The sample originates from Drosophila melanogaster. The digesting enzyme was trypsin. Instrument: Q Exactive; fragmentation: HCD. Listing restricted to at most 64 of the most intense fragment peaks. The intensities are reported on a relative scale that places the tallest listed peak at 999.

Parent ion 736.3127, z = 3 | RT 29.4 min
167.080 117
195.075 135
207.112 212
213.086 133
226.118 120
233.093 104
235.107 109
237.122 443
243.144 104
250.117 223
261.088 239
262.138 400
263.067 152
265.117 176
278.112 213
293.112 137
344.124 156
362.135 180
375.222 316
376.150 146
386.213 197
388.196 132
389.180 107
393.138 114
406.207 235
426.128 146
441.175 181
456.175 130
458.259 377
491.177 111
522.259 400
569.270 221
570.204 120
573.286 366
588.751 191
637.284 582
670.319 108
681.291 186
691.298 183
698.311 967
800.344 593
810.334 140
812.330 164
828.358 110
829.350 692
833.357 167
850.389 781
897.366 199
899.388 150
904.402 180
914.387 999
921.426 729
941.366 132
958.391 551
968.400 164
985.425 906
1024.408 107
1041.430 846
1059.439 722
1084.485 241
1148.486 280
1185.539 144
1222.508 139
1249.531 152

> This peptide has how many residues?
Residues: 17.

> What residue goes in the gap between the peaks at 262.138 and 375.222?
The distance between the peaks is 113.084, which fits the residue mass of leucine or isoleucine (L/I), 113.084.

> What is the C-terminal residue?
K = lysine.

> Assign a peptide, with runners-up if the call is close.
KNYYEMETYANYDM[+15.9949]LDK (confident)

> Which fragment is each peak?
207.112 → int YA-28
226.118 → b(2)-17
233.093 → int EM-28
235.107 → int YA
237.122 → int TY-28
243.144 → b(2)
250.117 → int NY-28
261.088 → int EM
262.138 → y(2)
263.067 → int DM[+15.9949]
265.117 → int TY
278.112 → int NY
293.112 → int YE
344.124 → int MET-18
362.135 → int MET
375.222 → y(3)
376.150 → int DM[+15.9949]L
388.196 → b(3)-18
389.180 → b(3)-17
393.138 → int NYD
406.207 → b(3)
426.128 → int YDM[+15.9949]
441.175 → int NYY
456.175 → int YYE
458.259 → y(4)-64
491.177 → int EMET
522.259 → y(4)
569.270 → b(4)
573.286 → y(5)-64
637.284 → y(5)
670.319 → a(5)
698.311 → b(5)
800.344 → y(6)
812.330 → b(6)-17
829.350 → b(6)
850.389 → y(7)-64
897.366 → y(7)-17
914.387 → y(7)
921.426 → y(8)-64
941.366 → b(7)-17
958.391 → b(7)
968.400 → y(8)-17
985.425 → y(8)
1041.430 → b(8)-18
1059.439 → b(8)
1084.485 → y(9)-64
1148.486 → y(9)
1185.539 → y(10)-64
1222.508 → b(9)
1249.531 → y(10)

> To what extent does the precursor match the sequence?
Theoretical m/z 736.3151; mass error -3.3 ppm.

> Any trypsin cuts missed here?
1 altogether: after K1.

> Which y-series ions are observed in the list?
y2, y3, y4, y5, y6, y7, y8, y9 and y10.

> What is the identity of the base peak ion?
Peak at m/z 914.387, assigned y(7): the last 7 residues (NYDMLDK), charge 1+.